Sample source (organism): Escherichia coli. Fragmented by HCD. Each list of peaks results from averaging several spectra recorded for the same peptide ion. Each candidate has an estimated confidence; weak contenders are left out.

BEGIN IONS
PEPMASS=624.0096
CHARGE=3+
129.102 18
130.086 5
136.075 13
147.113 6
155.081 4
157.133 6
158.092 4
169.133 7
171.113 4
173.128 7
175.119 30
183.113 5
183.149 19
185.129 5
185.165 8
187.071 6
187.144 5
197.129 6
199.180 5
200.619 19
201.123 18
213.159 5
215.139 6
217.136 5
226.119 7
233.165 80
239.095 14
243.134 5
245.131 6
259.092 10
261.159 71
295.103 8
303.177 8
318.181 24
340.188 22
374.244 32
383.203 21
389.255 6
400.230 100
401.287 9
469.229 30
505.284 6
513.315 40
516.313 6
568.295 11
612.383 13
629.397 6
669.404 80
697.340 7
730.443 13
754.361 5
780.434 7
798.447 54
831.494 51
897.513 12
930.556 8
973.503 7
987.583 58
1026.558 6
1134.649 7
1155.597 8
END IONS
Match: LFLMPLEEVEGVLPGAR - 0.99
PTMs: none | Backbone bonds with an ion: 13 of 16 | Protein match: Flagellum-specific ATP synthase (fliI, P52612) | Position in protein: 77-93 | Organism: Escherichia coli | Order taken from the database: L1-F2, P5-L6, G15-A16
Assignments:
155.081	internal-PG
158.092	y1-17
175.119	y1
185.165	internal-VL-28
187.071	internal-EG
200.619	y4(2+)
213.159	internal-VL
215.139	internal-LE-28
217.136	internal-LM-28
226.119	internal-PGA
233.165	a2
243.134	internal-LE
245.131	internal-LM
259.092	internal-EE
261.159	b2
303.177	y3
340.188	internal-PLE
374.244	b3
383.203	y4-17
400.230	y4
469.229	internal-PLEE
505.284	b4
513.315	y5
568.295	internal-PLEEV
612.383	y6
669.404	y7
697.340	internal-PLEEVE
780.434	y8-18
798.447	y8
897.513	y9
973.503	b8
1026.558	y10
1155.597	y11